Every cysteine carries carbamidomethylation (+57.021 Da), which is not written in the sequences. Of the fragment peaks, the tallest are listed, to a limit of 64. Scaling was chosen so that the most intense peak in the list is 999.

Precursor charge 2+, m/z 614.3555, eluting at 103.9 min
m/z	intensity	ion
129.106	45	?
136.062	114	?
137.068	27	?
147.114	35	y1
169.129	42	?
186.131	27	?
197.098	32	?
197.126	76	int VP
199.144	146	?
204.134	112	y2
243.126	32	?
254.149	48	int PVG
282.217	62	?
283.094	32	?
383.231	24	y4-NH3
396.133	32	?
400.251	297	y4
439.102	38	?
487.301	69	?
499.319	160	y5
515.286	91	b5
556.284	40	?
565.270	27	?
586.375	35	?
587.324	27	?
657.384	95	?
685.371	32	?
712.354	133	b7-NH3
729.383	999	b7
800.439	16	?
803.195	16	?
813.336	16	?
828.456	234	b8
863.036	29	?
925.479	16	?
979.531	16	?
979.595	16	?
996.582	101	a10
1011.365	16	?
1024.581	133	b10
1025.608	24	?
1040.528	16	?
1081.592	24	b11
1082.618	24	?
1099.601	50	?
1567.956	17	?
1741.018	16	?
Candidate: RTGSIVDVPVGK 0.90
PTMs: none; Chemical formula: C53H94N16O17; Bonds covered: 5 of 11; Precursor neutral mass: 1226.696 Da; Order not shown by the fragments: R1-I5, V6-D7, P9-V10

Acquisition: Sample details: organism: Physcomitrella patens. Digestion of the proteins employed trypsin. Acquisition was done on TripleTOF 5600.